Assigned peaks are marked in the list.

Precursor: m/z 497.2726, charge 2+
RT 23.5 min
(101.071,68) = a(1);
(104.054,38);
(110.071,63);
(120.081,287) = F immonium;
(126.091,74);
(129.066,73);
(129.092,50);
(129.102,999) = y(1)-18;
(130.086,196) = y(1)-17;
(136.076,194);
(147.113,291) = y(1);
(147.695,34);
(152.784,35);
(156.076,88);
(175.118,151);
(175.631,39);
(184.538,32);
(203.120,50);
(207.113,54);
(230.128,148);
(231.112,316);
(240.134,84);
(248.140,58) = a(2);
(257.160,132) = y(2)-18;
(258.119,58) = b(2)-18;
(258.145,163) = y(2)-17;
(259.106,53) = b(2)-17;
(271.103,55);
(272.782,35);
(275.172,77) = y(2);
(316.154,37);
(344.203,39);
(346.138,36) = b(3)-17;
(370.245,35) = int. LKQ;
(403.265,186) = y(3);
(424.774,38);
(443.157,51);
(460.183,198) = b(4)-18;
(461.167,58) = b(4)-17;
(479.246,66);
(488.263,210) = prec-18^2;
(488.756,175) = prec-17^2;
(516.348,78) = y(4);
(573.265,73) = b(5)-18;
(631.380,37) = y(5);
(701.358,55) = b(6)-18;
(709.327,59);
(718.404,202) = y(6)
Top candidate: QFSDLKQK (very high, 99%)
Modifications: none
Theoretical neutral mass: 992.5291 Da
Mass error: +1.6 ppm
Cleavages seen: 6 of 7
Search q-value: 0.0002
Stretches of unproven order: Q1-F2

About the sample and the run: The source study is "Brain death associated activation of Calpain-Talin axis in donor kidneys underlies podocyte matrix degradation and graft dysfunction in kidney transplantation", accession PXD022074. Source organism: Homo sapiens. Recorded for this sample: run type: fraction series; material: kidney cortex biopsy, pooled; fraction: gel slice 11. Protease used: trypsin. Spectra were acquired on Q Exactive HF.